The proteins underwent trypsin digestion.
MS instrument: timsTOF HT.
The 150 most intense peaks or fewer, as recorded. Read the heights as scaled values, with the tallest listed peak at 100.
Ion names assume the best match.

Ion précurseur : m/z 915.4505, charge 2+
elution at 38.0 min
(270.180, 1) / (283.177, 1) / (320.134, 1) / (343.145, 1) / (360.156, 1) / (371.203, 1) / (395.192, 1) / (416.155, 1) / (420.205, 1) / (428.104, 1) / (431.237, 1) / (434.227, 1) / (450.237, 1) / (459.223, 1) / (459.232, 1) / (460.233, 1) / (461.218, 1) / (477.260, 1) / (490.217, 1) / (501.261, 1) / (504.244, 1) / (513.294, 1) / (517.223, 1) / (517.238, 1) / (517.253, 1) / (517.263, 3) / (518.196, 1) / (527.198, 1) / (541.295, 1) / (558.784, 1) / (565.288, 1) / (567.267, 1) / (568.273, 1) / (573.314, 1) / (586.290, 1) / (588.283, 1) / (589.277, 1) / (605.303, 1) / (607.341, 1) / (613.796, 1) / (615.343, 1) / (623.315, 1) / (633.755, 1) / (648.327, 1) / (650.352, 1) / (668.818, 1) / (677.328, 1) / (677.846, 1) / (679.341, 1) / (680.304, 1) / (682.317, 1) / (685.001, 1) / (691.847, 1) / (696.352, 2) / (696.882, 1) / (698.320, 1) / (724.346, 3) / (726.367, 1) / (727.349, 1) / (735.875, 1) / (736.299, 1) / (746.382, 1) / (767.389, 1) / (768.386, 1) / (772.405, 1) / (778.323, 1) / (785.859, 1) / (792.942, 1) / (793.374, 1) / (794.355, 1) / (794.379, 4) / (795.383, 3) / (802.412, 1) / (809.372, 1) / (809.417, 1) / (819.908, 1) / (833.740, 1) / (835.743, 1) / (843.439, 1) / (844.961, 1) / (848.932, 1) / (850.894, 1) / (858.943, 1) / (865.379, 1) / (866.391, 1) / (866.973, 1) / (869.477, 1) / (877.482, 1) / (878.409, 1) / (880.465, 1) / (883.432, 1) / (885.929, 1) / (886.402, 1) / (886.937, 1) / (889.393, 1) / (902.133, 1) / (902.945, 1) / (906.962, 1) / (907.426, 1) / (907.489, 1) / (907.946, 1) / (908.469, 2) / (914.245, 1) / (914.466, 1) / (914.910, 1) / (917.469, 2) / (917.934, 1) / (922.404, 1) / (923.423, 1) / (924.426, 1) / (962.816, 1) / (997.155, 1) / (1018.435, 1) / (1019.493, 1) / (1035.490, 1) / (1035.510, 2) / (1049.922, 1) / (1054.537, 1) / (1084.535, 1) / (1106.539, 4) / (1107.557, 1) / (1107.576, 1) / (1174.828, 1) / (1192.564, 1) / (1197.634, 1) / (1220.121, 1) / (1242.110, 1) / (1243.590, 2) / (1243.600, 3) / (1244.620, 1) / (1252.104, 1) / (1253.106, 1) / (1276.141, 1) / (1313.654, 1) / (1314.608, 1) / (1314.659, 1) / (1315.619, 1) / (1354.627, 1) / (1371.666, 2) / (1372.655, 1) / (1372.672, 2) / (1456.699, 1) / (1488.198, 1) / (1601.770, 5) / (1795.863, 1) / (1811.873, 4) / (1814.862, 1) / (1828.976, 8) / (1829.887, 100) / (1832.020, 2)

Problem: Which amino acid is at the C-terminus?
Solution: Arginine [R].

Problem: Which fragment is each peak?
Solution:
420.205 → y3 +NMR
517.253 → y4 +P
794.355 → y6 +NY
922.404 → y7 +Q
1035.510 → y8 +L
1106.539 → y9 +A
1243.600 → y10 +H
1371.666 → y11 +Q
735.875 → y12++ +V
1601.770 → y13 +M
360.156 → b3 +LDM
459.223 → b4 +V
724.346 → b6 +QH
908.469 → b8 +AL
1313.654 → b11 +QNY
613.796 → y10-NH3++
1354.627 → y11-NH3
727.349 → y12-NH3++
1019.493 → b9-NH3
567.267 → b10-NH3++
648.327 → b11-H2O++
696.352 → a6
1829.887 → parent
1314.659 → b11 iso1
1372.672 → y11 iso1

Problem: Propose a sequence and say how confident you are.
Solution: LDMVQHALQNYPNMR (secure, 99%)